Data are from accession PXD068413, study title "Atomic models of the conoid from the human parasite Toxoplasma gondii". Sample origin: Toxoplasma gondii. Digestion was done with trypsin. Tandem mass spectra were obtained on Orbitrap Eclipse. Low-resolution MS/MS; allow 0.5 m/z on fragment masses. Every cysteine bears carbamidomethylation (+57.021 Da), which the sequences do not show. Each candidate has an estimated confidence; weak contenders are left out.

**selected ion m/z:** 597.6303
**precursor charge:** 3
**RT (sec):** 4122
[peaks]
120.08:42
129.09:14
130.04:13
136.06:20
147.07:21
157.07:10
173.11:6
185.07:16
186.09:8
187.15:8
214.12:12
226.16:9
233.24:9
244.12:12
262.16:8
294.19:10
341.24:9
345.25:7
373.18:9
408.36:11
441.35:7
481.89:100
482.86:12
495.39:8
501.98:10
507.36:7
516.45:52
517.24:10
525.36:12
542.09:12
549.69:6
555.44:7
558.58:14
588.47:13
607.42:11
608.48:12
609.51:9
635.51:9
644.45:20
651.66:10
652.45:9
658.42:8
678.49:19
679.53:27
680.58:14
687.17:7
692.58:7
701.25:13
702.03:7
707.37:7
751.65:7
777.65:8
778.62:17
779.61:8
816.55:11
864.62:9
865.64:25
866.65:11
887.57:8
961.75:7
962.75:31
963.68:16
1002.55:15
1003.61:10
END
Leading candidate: ENFIATIDASAHITCK
P(correct): 0.99
Modifications: only the fixed ones
Chemical formula: C77H123N21O26S
Matched intensity: 25%
Bonds covered: 9 of 15
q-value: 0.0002
From protein: Micronemal protein 6 (MIC6, Q9XYH7)
Residues: 177-192
Order not shown by the fragments: E1-N2, A5-I7, S10-A11, H12-I13, T14-C15
Assigned peaks: 120.08 F immonium, 147.07 y1+, 644.45 y12++, 1002.55 y9+, 129.09 y1-H2O+, 558.58 y10++ or b11-H2O++, 701.25 y13++, 244.12 b2+, 408.36 y3+, 816.55 y7+, 1003.61 y9+ iso1, 501.98 y9++, 226.16 b2-H2O+, 373.18 b3-H2O+, 658.42 y5+, 887.57 y8+